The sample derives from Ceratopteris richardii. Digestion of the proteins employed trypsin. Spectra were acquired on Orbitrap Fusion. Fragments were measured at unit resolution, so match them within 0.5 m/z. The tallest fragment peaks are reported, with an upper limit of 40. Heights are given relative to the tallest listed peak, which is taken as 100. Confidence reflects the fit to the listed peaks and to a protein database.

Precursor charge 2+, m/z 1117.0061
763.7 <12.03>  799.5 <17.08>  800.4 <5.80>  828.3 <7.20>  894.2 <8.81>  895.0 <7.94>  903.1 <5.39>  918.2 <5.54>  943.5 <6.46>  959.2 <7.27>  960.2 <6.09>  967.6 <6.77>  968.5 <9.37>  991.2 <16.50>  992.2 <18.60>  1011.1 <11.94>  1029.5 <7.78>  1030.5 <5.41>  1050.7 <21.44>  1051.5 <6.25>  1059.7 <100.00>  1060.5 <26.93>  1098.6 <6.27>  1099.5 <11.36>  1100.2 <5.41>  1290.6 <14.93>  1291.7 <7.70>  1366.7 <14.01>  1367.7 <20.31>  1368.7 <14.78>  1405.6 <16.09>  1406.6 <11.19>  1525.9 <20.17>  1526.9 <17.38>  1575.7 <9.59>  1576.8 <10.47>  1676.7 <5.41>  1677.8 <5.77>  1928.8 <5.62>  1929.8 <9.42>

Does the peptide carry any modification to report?
Modifications to report: none.

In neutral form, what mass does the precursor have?
Evaluating 2 × (m/z − 1.00728) gives 2231.998 Da.

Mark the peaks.
799.5 → y7
828.3 → b8
903.1 → y16^2+
943.5 → b9
1011.1 → y18^2+
1029.5 → y9
1030.5 → y9 M+1
1059.7 → y19^2+
1290.6 → y11
1291.7 → y11 M+1
1405.6 → y12
1406.6 → y12 M+1
1575.7 → y14
1576.8 → y14 M+1
1676.7 → y15
1677.8 → y15 M+1
1928.8 → b17

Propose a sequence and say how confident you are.
DPTDQTGIDNFMVHELDGTK, almost certain, 99%